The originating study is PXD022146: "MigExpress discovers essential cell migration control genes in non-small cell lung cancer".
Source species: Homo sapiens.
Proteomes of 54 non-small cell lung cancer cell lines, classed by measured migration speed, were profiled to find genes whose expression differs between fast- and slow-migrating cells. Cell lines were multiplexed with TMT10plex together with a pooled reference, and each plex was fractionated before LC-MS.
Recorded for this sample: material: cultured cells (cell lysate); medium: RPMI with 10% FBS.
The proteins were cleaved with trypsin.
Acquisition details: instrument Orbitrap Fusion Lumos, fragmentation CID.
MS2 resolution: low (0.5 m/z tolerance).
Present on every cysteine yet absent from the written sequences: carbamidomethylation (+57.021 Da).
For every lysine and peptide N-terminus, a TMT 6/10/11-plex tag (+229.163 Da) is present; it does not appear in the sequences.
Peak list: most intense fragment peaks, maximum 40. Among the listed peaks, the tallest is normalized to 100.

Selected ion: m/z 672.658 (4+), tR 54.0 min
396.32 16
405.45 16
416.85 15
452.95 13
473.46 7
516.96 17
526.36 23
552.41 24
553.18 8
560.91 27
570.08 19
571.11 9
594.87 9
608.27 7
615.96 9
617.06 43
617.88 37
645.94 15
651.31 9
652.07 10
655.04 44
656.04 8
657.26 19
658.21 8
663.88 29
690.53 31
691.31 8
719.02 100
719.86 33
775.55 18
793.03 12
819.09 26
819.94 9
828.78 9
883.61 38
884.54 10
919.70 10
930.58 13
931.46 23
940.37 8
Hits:
1) DIIHTIESLGFEASLVKK: 99%
Modifications: only the fixed ones; Molecular formula: C115[13C]12H210N25[15N]3O34; Calculated monoisotopic mass: 2686.5878 Da; Cleavages seen: 11 of 17; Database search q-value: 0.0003; Protein match: Copper-transporting ATPase 1 (ATP7A, Q04656); Location: 617-634; Species: Homo sapiens; Order not fixed by the main ion series: D1-T5, V16-K18
Marked peaks:
405.45 → b5 2+
416.85 → y3 2+
473.46 → y4 2+
516.96 → y5 2+
526.36 → b7 2+
552.41 → y6 2+
570.08 → b8 2+
617.06 → y7 2+
645.94 → b10-H2O 2+
655.04 → b10 2+
690.53 → y8 2+ or b4-H2O
719.02 → y9 2+
775.55 → y10 2+
793.03 → b12 2+
819.09 → y11 2+
828.78 → b13 2+
883.61 → y12 2+
919.70 → b15-H2O 2+
940.37 → y13 2+